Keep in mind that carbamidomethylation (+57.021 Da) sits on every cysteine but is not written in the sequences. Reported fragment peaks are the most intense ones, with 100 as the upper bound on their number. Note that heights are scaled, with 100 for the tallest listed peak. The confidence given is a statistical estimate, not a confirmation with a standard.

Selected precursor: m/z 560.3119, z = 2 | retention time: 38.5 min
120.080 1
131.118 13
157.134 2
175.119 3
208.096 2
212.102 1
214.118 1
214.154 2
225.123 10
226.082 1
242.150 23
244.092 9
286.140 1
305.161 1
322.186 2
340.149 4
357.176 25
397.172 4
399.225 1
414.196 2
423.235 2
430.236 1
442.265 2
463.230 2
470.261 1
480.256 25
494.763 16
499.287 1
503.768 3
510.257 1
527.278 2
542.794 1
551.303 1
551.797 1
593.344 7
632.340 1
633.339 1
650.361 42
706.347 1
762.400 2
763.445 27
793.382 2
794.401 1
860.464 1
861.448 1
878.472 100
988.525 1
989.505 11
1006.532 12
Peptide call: IQDLGIGTFR
P(correct): 99%
Modifications: none
Theoretical neutral mass: 1118.6084 Da
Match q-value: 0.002
Peptide ends: one end was not made by the enzyme
Assignments:
175.12,y1
322.19,y2
423.24,y3
480.26,y4
593.34,y5
650.36,y6
763.45,y7
878.47,y8
1006.53,y9
503.77,y9^2+
242.15,b2
357.18,b3
470.26,b4
527.28,b5
305.16,y2-17
463.23,y4-17
633.34,y6-17
860.46,y8-18
861.45,y8-17
988.53,y9-18
989.51,y9-17
494.76,y9-18^2+
225.12,b2-17
340.15,b3-17
510.26,b5-17
214.15,a2
442.27,a4
499.29,a5
551.30,parent-18^2+
551.80,parent-17^2+
244.09,internal QD
286.14,internal DLG
399.23,internal DLGI
414.20,internal QDLG
120.08,Imm-F

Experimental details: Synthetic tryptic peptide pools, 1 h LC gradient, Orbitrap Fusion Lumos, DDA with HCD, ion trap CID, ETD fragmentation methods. Experimental condition: run type: standard; material: synthetic tryptic peptide pool. Fragmentation type: HCD. The peptides are synthetic standards.